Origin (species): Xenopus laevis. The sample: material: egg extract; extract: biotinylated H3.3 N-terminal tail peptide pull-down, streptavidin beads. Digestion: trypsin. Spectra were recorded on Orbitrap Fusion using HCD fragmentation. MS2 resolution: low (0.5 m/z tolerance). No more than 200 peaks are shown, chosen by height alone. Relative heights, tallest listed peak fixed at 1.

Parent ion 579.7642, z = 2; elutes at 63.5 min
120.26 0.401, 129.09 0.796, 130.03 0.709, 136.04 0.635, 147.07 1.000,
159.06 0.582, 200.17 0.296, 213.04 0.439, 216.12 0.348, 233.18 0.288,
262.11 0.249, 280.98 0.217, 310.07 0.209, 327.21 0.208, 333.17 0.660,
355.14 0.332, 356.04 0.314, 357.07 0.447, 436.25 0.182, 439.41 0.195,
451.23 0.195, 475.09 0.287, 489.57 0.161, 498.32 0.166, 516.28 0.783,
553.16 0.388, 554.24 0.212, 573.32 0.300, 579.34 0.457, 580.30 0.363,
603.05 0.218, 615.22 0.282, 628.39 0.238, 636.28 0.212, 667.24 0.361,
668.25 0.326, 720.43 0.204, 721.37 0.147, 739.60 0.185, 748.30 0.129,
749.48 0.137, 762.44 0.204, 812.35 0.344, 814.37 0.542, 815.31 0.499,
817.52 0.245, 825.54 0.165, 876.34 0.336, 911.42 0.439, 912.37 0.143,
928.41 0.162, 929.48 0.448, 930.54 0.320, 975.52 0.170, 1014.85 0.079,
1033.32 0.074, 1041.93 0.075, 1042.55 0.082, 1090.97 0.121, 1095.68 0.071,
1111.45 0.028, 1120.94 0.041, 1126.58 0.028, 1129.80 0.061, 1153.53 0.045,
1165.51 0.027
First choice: [Acetyl]-STNFNGYWK
Estimated probability: 99%
Calculated monoisotopic mass: 1157.5142 Da | Intensity explained: 32% | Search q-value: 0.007 | Precursor neutral mass: 1157.514 Da | Residues whose order the peaks leave open: S1-T2, G6-Y7
Peak annotations:
mz,ion
129.09,y1-H2O
136.04,imm Y
147.07,y1
159.06,imm W
213.04,b2-H2O
327.21,b3-H2O
333.17,y2
475.09,b4-NH3
553.16,y4
667.24,y5
814.37,y6
928.41,y7